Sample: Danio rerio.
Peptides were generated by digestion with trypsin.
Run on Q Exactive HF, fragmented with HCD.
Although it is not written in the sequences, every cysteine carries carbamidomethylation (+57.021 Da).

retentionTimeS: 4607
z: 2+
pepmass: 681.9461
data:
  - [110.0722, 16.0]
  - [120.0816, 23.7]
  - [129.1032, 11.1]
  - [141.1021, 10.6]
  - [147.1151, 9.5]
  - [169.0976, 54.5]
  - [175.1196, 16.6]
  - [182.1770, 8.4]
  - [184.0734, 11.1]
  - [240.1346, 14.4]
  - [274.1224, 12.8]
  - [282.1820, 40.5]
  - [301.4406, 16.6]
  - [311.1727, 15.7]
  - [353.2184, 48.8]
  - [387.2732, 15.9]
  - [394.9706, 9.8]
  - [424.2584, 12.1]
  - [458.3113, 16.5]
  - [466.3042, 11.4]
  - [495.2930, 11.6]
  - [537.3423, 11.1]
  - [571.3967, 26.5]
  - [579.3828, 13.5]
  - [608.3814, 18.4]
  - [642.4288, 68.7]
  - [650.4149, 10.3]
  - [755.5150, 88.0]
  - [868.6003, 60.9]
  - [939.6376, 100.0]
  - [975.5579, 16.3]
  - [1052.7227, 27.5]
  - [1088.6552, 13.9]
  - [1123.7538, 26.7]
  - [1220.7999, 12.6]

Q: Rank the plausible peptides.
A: AAPALALLAIAVLR
Confidence: confident, 99%

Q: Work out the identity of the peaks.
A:
- int AP-CO, 141.1021
- int AP, 169.0976
- y(1)+, 175.1196
- b(3)+, 240.1346
- int PAL, 282.1820
- b(4)+, 311.1727
- int APAL, 353.2184
- y(3)+, 387.2732
- b(5)+, 424.2584
- y(4)+, 458.3113
- int PALAL, 466.3042
- b(6)+, 495.2930
- y(5)+, 571.3967
- b(7)+, 608.3814
- y(6)+, 642.4288
- y(7)+, 755.5150
- y(8)+, 868.6003
- y(9)+, 939.6376
- y(10)+, 1052.7227
- y(11)+, 1123.7538
- y(12)+, 1220.7999

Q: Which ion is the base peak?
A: Peak at m/z 939.6376, assigned y(9)+: the last 9 residues (ALLAIAVLR), charge 1+.

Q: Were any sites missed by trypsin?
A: None.

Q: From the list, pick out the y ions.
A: y1, y3, y4, y5, y6, y7, y8, y9, y10, y11 and y12.